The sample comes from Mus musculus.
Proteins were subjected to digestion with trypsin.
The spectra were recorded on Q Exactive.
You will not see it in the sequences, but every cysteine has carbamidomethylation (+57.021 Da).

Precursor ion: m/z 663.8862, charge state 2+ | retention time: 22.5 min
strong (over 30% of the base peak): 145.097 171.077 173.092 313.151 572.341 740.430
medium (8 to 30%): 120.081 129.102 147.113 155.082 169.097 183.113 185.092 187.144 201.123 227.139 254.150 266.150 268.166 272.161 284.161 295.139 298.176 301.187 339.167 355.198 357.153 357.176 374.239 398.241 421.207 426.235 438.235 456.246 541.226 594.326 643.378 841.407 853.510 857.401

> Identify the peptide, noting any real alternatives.
TAVTTIPAPTNLK
How sure: 99%
Next best: none in contention

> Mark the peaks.
b2: 173.09
y7: 740.43
y5: 572.34
a2: 145.10
internal PTN: 313.15
b3: 272.16
internal PTNL: 426.24
internal PAP: 266.15
b2-H2O: 155.08
internal PAPTNL: 594.33
y3: 374.24
internal PA: 169.10
internal PTN-H2O: 295.14
b5-H2O: 456.25
y1: 147.11
internal VT: 201.12
b4-H2O: 355.20
y6: 643.38
internal VT-H2O: 183.11
b3-H2O: 254.15
y8: 853.51
y1-H2O: 129.10